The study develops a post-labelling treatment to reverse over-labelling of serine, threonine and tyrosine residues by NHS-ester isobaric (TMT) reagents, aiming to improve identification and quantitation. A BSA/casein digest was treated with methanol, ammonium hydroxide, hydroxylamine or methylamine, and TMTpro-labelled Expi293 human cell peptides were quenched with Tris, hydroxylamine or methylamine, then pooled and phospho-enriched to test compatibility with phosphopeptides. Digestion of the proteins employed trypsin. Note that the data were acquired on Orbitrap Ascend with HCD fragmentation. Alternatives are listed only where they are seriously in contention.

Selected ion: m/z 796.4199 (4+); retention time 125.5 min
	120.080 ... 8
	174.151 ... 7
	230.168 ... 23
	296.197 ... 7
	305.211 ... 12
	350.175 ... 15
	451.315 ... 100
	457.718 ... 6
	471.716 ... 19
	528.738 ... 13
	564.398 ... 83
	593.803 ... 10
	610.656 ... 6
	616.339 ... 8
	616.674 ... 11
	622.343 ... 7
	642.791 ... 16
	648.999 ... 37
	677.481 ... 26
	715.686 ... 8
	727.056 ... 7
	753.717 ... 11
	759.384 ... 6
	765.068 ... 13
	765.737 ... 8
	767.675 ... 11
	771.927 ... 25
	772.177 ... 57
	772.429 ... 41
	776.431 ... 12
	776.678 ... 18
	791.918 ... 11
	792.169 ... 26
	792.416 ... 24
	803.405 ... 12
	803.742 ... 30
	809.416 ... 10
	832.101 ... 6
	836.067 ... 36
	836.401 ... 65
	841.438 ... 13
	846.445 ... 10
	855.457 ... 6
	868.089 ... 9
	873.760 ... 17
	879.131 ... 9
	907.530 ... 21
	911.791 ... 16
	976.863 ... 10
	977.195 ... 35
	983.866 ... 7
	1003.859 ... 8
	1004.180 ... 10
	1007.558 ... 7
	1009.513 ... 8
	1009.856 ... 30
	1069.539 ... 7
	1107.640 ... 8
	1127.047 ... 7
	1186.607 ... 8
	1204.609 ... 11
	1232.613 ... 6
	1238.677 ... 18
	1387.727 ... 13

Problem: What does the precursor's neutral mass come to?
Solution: By the relation M = (m/z − 1.00728) × 4, M is 3181.650 Da.

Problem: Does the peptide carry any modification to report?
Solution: Yes, it is modified: a TMTpro tag on the N-terminus, phosphorylation on S3, a TMTpro tag on K9 and a TMTpro tag on K19.

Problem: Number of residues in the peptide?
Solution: 19 residues in total.

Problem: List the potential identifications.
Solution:
- (+304.21)-ARS(+79.97)NENLDK(+304.21)IDMSLDDIIK(+304.21) - almost certain

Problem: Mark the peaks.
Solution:
y1 451.315
y2 564.398
b16(3+) M+1 836.401
precursor-H3PO4(4+) M+1 772.177
precursor-H3PO4(4+) M+2 772.429
b11(3+) 648.999
b16(3+) 836.067
y3 677.481
precursor-NH3(4+) 792.169
precursor-H3PO4(4+) 771.927
precursor-NH3(4+) M+1 792.416
y5 907.530
b5(2+) 471.716
y8 1238.677
b17(3+) 873.760
b8(2+) 642.791
b3(2+) 350.175
b6(2+) 528.738
intact tag 305.211
b16-H3PO4(2+) 1204.609
precursor-H2O(4+) 791.918
b8-H3PO4(2+) 593.803
y7 1107.640
b8-H3PO4 1186.607
y12(2+) 1007.558
b10(3+) 610.656
b14(3+) 759.384

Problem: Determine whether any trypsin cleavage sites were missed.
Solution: It contains 2, located after R2 and K9.

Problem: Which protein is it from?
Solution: UAP56-interacting factor (FYTTD1, Q96QD9, Homo sapiens), residues 21 to 39 (not unique: other genes encoding it, 1).

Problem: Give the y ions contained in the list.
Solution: y1, y2, y3, y5, y7, y8 and y12.

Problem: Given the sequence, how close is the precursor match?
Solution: m/z (calc) = 796.4292; error = -11.6 ppm.